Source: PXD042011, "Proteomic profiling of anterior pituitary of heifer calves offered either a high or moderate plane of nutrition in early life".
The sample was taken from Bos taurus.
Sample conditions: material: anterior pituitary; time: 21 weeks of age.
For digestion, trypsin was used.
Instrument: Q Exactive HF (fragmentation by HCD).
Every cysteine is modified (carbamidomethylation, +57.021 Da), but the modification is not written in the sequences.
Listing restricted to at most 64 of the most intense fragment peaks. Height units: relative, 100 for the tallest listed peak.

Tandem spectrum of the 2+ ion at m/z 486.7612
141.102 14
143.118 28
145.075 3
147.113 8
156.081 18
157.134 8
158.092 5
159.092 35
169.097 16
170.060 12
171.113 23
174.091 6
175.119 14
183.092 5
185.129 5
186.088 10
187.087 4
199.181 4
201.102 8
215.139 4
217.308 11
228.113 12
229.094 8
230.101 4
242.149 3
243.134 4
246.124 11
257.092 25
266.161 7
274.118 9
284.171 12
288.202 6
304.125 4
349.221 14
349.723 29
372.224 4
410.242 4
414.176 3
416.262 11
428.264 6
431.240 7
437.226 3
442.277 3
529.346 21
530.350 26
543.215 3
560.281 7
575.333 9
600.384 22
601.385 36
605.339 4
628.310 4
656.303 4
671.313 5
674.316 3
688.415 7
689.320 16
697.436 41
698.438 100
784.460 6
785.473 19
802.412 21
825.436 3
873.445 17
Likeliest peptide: VALEEFHK, very high, 99%
PTMs: none
Chemical formula: C45H69N11O13
Precursor mass error: +0.2 ppm
Intensity explained: 19%
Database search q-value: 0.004
Organism: Bos taurus
Measured neutral mass: 971.508 Da
Cleavage: one end was not made by the enzyme
Residues whose order the peaks leave open: none
Peak annotations: {"143.118": "a2+", "147.113": "y1+", "171.113": "b2+", "266.161": "y2-H2O+", "284.171": "y2+", "431.240": "y3+", "437.226": "y7++", "560.281": "y4+", "671.313": "y5-H2O+", "689.320": "y5+", "802.412": "y6+", "873.445": "y7+"}